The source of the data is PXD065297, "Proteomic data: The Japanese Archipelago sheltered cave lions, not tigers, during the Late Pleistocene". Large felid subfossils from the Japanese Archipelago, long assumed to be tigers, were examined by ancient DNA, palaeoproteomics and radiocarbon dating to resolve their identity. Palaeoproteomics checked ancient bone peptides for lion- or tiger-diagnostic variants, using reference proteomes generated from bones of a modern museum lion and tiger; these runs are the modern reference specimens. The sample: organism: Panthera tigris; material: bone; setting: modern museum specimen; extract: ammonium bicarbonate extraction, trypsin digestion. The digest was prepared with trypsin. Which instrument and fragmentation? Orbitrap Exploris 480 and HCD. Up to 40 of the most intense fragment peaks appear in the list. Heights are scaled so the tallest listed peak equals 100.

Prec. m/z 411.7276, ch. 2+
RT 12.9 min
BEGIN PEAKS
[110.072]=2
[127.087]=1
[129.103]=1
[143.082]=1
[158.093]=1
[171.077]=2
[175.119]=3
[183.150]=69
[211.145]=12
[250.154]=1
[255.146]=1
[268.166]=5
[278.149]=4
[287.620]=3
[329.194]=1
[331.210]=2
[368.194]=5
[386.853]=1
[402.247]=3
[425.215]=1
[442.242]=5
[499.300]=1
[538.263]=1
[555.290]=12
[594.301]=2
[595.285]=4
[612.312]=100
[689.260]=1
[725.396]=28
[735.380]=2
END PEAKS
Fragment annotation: y(1) +R = 175.119; y(3) +GP = 329.194; y(5) +EP = 555.290; y(5)++ = 278.149; y(6) +G = 612.312; b(2) +LP = 211.145; b(3) +G = 268.166; y(1)-NH3 = 158.093; y(2)-NH3 = 255.146; y(5)-NH3 = 538.263; y(6)-H2O = 594.301; y(6)-NH3 = 595.285; b(3)-H2O = 250.154; a(2) = 183.150
Ranking:
* LPGEPGPR (0.75)
* PLGEPGPR (0.20)
The order of two neighbouring residues is in doubt.
Measured neutral mass: 821.441 Da